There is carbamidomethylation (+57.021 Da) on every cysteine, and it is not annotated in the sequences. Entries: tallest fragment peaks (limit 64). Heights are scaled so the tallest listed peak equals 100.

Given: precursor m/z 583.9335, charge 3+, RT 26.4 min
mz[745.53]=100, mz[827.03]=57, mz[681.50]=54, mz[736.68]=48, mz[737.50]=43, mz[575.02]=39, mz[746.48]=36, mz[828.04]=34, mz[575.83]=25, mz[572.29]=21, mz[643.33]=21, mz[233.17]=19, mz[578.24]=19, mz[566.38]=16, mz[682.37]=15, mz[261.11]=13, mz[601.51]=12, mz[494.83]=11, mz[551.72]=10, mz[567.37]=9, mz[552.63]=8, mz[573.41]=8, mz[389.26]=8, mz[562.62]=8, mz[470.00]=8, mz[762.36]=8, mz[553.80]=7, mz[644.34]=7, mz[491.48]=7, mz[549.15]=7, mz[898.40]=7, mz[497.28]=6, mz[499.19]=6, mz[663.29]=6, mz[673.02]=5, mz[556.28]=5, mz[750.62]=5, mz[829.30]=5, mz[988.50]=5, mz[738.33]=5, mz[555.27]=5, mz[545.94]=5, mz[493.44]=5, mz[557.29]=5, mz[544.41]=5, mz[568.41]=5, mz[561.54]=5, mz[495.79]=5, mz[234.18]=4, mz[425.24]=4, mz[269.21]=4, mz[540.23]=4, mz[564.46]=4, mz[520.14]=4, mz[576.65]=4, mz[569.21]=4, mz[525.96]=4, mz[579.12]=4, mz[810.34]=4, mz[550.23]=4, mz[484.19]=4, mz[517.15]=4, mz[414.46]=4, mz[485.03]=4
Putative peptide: PYQCNVCGKAFSYR [99%]
Elemental formula: C76H112N22O22S2 | Calculated mass: 1748.7763 Da | Precursor mass error: +1.4 ppm | Share of listed intensity explained: 47% | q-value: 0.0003 | Measured neutral mass: 1748.779 Da
Interpreted peaks:
mz,ion
233.17,a2+
261.11,b2+
389.26,b3+
425.24,y3+
494.83,y8++
544.41,y9++
549.15,b4+
551.72,y13+++
555.27,y4-NH3+
572.29,y4+
573.41,y4+ isotope
578.24,p-H2O+++
601.51,y10++
643.33,y5+
644.34,y5+ isotope
681.50,y11++
745.53,y12++
762.36,b6+
827.03,y13++
988.50,y8+

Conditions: Experimental condition: run type: standard; material: synthetic tryptic peptide pool. Note that the data were acquired on Orbitrap Fusion ETD with CID fragmentation. Fragment tolerance: 0.5 m/z. The sample consists of synthetic peptides.